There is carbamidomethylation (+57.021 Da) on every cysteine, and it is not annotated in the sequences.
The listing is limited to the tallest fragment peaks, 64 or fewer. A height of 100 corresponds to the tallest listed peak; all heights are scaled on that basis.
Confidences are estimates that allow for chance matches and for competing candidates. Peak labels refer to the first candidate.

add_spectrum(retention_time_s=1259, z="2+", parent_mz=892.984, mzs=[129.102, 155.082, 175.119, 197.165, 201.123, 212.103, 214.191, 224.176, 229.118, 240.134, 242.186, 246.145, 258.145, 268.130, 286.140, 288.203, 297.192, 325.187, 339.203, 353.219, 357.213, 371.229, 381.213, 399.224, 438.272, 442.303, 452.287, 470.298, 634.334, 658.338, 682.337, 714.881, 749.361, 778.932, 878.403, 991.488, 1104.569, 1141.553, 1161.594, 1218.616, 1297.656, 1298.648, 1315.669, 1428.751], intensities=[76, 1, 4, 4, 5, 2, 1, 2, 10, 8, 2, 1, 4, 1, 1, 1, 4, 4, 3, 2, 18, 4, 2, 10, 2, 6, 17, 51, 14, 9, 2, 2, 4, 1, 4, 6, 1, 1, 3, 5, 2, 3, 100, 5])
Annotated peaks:
175.119,y1
288.203,y2
634.334,y5
749.361,y6
878.403,y7
991.488,y8
1104.569,y9
1161.594,y10
1218.616,y11
1315.669,y12
658.338,y12++
1428.751,y13
714.881,y13++
778.932,y14++
229.118,b2
357.213,b3
470.298,b4
1297.656,y12-H2O
1298.648,y12-NH3
339.203,b3-H2O
452.287,b4-H2O
201.123,a2
442.303,a4
155.082,internal-PG
212.103,internal-PGG
214.191,internal-KI-CO
240.134,internal-EK-H2O
242.186,internal-KI
258.145,internal-EK
325.187,internal-IPGG
353.219,internal-EKI-H2O
371.229,internal-EKI
438.272,internal-PGGII
Potential peptides:
* VEKIPGGIIEDSCVLR (99%)
Mods: only the fixed ones
Calculated monoisotopic mass: 1783.9502 Da
Backbone bonds with an ion: 12 of 15
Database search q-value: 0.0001
Taxon: Homo sapiens

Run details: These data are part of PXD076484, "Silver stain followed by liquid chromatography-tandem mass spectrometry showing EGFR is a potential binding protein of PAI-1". Sample source (organism): Homo sapiens. Sample details: strain: Panc-1; material: pancreatic ductal adenocarcinoma cells; treatment: pull-down with bait Flag-PAI-1; extract: anti-Flag immunoprecipitate. Cleaved with trypsin. Instrument used: Q Exactive Plus. Fragmentation used: HCD.